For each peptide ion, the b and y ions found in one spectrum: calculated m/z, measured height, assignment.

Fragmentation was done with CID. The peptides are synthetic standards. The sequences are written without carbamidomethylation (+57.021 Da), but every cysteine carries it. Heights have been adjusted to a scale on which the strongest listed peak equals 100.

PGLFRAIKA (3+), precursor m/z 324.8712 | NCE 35
155.081 4 b2
218.150 3 y2
268.166 4 b3
286.171 5 b5++
353.224 7 y6++
378.232 11 b7++
402.271 7 y4
409.766 24 y7++
415.234 2 b4
438.277 100 y8++
442.279 18 b8++
642.372 1 b6
755.456 2 b7

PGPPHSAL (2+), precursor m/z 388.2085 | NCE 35
132.102 5 y1
155.081 11 b2
203.139 4 y2
243.627 13 b5++
252.134 4 b3
262.645 4 y5++
287.143 18 b6++
290.171 17 y3
311.171 100 y6++
322.661 52 b7++
339.682 5 y7++
349.187 34 b4
427.230 9 y4
486.246 26 b5
524.283 3 y5
573.278 3 b6
621.336 31 y6
644.315 4 b7
678.357 13 y7

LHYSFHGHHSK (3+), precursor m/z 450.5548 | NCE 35
147.113 1 y1
207.610 1 b3++
234.145 23 y2
251.150 52 b2
283.146 3 y5++
351.675 6 y6++
371.204 5 y3
393.190 12 b6++
414.214 9 b3
421.701 6 b7++
425.209 3 y7++
468.725 8 y8++
490.230 7 b8++
501.246 1 b4
508.263 3 y4
550.257 100 y9++
558.760 9 b9++
565.284 16 y5
602.276 12 b10++
618.786 24 y10++
648.314 3 b5
702.343 2 y6
785.373 2 b6
979.453 1 b8

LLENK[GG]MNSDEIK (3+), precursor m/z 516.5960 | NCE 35
147.113 1 y1
227.175 24 b2
260.197 13 y2
353.174 3 y6++
356.218 12 b3
389.239 10 y3
418.695 9 y7++
422.223 14 b6++
470.261 8 b4
479.245 35 b7++
504.266 72 y4
522.761 5 b8++
539.763 6 y8++
580.274 5 b9++
591.298 29 y5
596.785 20 y9++
644.796 18 b10++
661.306 100 y10++
701.338 13 b11++
705.341 46 y6
712.399 8 b5
717.848 43 y11++
836.382 7 y7
843.439 5 b6
1078.520 1 y8

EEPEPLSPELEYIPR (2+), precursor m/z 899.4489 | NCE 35
272.172 4 y2
385.256 2 y3
485.188 2 b4
548.319 5 y4
657.359 35 y11++
677.362 8 y5
695.325 3 b6
770.406 100 y13++
782.357 7 b7
790.446 3 y6
1016.541 52 y8
1103.573 29 y9
1216.657 1 y10
1250.579 1 b11
1313.710 30 y11
1413.642 1 b12
1526.726 3 b13
1539.805 1 y13

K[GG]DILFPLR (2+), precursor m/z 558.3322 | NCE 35
175.119 4 y1
288.203 3 y2
323.208 1 y5++
358.172 16 b2
385.256 100 y3
414.734 2 b6++
437.263 1 y7++
471.256 27 b3
532.324 50 y4
584.340 23 b4
645.408 37 y5
731.409 59 b5
758.492 27 y6
828.461 2 b6
873.519 7 y7
941.545 4 b7

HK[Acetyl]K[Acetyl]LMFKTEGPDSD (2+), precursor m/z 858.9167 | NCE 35
308.172 22 b2
433.157 38 y4
478.277 14 b3
490.178 56 y5
563.740 24 y10++
591.361 42 b4
614.331 25 b9++
619.221 17 y6
620.282 4 y11++
642.842 13 b10++
691.368 12 b11++
705.334 2 y12++
720.268 34 y7
722.402 60 b5
748.882 100 b12++
790.387 18 y13++
792.398 36 b13++
848.363 52 y8
869.470 42 b6
995.432 34 y9
997.565 38 b7
1098.613 9 b8
1126.472 33 y10
1227.655 58 b9
1239.556 46 y11
1284.677 35 b10
1381.730 9 b11
1409.662 64 y12
1579.767 6 y13

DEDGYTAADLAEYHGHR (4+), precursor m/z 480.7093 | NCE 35
185.103 3 y3++
245.077 10 b2
266.793 2 y6+++
328.167 4 y8+++
335.164 6 y5++
360.104 3 b3
366.509 9 y9+++
369.199 4 y3
390.188 32 y10+++
399.686 10 y6++
413.867 29 y11+++
417.125 2 b4
435.204 62 y7++
447.550 13 y12+++
491.746 29 y8++
501.904 2 y13+++
506.258 1 y4
549.260 94 y9++
559.253 16 y15+++
580.189 13 b5
582.573 2 b16+++
584.778 100 y10++
602.268 2 y16+++
620.297 34 y11++
670.821 8 y12++
681.236 11 b6
752.273 18 b7
823.310 2 b8
938.337 7 b9

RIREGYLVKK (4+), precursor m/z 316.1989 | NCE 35
135.600 7 b2++
147.113 10 y1
187.642 5 y3++
213.650 2 b3++
244.184 4 y4++
270.192 1 b2
275.208 22 y2
278.172 4 b4++
296.840 1 b7+++
306.682 19 b5++
354.226 2 y6++
372.561 1 b9+++
374.276 65 y3
388.214 100 b6++
444.756 99 b7++
487.360 3 y4
494.290 13 b8++